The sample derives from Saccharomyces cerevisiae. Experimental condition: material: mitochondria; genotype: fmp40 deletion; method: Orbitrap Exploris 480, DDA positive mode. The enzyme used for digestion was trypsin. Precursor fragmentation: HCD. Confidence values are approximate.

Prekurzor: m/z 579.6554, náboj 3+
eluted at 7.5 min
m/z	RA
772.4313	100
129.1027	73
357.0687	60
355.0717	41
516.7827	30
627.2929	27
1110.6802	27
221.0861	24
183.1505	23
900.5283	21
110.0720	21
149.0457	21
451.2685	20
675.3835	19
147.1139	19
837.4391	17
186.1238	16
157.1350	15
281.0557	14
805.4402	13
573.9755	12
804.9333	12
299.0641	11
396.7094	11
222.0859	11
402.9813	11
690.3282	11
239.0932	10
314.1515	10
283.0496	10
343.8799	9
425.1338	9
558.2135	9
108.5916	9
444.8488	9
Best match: KEMTHPIKPSAQTLR
Reliability: fairly confident
Mods: none
Chemical formula: C75H129N23O22S
Theoretical neutral mass: 1735.9403 Da
Precursor error: +2.3 ppm
Intensity explained: 39%
Bonds covered: 5 of 14
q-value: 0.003
Species: Saccharomyces cerevisiae
Precursor neutral mass: 1735.944 Da
Residues whose order the peaks leave open: E2-H5, P6-I7, S10-R15
Ions assigned: immonium H (110.0720) | y_3-18^2+ (186.1238) | b_5^2+ (314.1515) | precursor-17^3+ (573.9755) | b_5 (627.2929) | y_6 (675.3835) | y_7 (772.4313) | y_14^2+ (804.9333) | y_14^2+ isotope (805.4402) | b_7 (837.4391) | y_8 (900.5283) | y_10 (1110.6802)